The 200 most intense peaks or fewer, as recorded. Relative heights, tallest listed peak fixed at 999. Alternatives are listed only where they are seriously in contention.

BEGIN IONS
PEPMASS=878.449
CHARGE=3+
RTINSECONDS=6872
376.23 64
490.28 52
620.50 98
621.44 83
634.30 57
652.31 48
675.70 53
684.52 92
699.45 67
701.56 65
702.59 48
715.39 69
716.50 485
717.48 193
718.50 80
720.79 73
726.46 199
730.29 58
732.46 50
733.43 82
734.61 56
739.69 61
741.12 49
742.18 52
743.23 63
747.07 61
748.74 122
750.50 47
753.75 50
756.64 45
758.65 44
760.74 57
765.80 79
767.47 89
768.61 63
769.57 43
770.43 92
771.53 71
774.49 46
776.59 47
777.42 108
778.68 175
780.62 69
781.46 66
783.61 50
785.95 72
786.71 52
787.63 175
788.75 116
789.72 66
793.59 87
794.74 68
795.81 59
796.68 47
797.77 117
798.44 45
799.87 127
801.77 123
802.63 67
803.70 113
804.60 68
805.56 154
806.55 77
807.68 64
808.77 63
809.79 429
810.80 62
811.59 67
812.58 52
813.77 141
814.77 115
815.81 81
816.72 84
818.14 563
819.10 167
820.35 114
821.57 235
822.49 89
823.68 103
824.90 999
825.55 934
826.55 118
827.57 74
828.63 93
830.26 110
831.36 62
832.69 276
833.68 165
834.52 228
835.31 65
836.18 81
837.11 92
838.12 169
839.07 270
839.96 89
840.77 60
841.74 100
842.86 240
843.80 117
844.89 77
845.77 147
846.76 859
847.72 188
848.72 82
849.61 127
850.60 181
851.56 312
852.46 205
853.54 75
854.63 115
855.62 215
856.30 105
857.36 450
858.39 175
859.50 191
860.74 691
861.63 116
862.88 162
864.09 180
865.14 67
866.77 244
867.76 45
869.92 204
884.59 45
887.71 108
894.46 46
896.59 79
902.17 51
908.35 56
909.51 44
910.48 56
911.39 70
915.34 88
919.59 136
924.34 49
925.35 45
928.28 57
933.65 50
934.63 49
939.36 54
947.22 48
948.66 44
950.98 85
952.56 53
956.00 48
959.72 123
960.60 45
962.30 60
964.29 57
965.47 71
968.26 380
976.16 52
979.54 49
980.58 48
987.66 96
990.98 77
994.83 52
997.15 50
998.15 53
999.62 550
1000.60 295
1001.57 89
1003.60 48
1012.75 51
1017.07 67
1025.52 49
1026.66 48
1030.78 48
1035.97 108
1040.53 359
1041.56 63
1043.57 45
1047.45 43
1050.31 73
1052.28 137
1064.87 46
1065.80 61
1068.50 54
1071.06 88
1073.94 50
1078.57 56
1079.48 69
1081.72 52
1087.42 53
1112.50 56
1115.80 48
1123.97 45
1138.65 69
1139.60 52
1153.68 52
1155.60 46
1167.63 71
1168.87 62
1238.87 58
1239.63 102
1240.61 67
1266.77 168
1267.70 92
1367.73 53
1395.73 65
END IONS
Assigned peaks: 376.23 y1, 490.28 y2, 716.50 y4, 787.63 y5, 1239.63 y9, 620.50 y9^2+, 1367.73 y10, 684.52 y10^2+, 818.14 y13^2+, 999.62 b8, 1153.68 b10, 1266.77 b11, 748.74 b13^2+, 850.60 b15^2+, 959.72 b17^2+, 770.43 y5-17, 717.48 y4 13C, 788.75 y5 13C, 1000.60 b8 13C, 1240.61 y9 13C, 1267.70 b11 13C
Likeliest peptide: [TMT6plex]-ASPGTQDLPGIQTGM[Oxidation]M[Oxidation]APENK[TMT6plex]
Est. probability: 0.90
Runners-up: none
Modified residues: a TMT 6/10/11-plex tag on the N-terminus, oxidation on M15, oxidation on M16 and a TMT 6/10/11-plex tag on K21 | Molecular formula: C105[13C]8H187N27[15N]2O38S2 | Calculated monoisotopic mass: 2632.3242 Da | Intensity explained: 16% | Bonds covered: 10 of 20 | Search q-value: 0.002 | Protein match: Centrosomal protein of 170 kDa (Cep170, Q6A065) | Observed mass: 2632.325 Da

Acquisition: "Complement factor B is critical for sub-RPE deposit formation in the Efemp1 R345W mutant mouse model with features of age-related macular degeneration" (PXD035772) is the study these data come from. Species: Mus musculus. Proteolysis: trypsin. Mass spectrometer: Orbitrap Fusion Lumos. Fragmentation method: CID. Fragment tolerance: 0.5 m/z.